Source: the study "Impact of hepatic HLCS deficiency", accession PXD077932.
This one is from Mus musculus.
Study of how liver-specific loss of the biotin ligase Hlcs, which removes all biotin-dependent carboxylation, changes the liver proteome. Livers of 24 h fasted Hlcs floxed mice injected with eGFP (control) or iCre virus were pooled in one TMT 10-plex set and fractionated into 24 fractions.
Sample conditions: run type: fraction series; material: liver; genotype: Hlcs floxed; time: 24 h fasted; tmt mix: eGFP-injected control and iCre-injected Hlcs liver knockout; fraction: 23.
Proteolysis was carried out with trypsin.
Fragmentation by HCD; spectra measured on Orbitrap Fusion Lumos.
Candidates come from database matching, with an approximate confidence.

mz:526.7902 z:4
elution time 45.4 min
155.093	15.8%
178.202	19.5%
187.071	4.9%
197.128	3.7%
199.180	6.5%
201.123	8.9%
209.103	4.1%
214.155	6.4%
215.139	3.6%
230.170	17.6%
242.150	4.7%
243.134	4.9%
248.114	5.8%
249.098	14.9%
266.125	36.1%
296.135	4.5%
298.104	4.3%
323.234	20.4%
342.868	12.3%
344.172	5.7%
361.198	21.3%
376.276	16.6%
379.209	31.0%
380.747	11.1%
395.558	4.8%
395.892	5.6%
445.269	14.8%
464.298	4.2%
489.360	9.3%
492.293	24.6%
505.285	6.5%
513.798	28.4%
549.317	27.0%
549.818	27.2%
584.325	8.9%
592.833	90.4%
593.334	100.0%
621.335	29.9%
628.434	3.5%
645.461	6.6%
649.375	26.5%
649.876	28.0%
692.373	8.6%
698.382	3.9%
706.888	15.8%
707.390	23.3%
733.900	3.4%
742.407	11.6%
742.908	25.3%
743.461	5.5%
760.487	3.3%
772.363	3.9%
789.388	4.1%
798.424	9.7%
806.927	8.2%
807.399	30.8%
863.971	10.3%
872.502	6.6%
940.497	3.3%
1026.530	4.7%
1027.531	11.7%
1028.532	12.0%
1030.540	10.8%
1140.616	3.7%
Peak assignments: 187.071 int. AD | 201.123 int. IS | 209.103 int. AH | 214.155 int. QL-CO | 215.139 int. LE-CO | 230.170 cleaved tag | 242.150 int. QL | 243.134 int. LE | 248.114 b2-H2O | 249.098 b2-NH3 | 266.125 b2 | 296.135 int. SAH | 323.234 y3 2+ | 342.868 y6 3+ | 361.198 b3-H2O | 376.276 y1 | 379.209 b3 | 380.747 y4 2+ | 395.558 y8 3+ | 395.892 y8 3+ isotope | 445.269 y5 2+ | 464.298 a4 | 489.360 y2 | 492.293 b4 | 505.285 y6-NH3 2+ | 513.798 y6 2+ | 549.317 y7 2+ | 549.818 y7 2+ isotope | 584.325 y8-NH3 2+ | 592.833 y8 2+ | 593.334 y8 2+ isotope | 621.335 b5 | 628.434 y3-NH3 | 645.461 y3 | 649.375 y9 2+ | 649.876 y9 2+ isotope | 692.373 b6 | 698.382 y10-NH3 2+ | 706.888 y10 2+ | 707.390 y10 2+ isotope | 733.900 y11-NH3 2+ | 742.407 y11 2+ | 743.461 y4-NH3 | 760.487 y4 | 789.388 b7-H2O | 806.927 y12 2+ | 807.399 b7 | 872.502 y5-NH3
Peptide candidates: {"HQLLEADISAHEDRLK(+229.16)": 0.99}
Chemical formula: C88[13C]4H151N26[15N]O29
Monoisotopic mass: 2103.1276 Da
Source protein: Spectrin alpha chain, non-erythrocytic 1 (Sptan1, P16546)
Location: 1700-1715
Organism: Mus musculus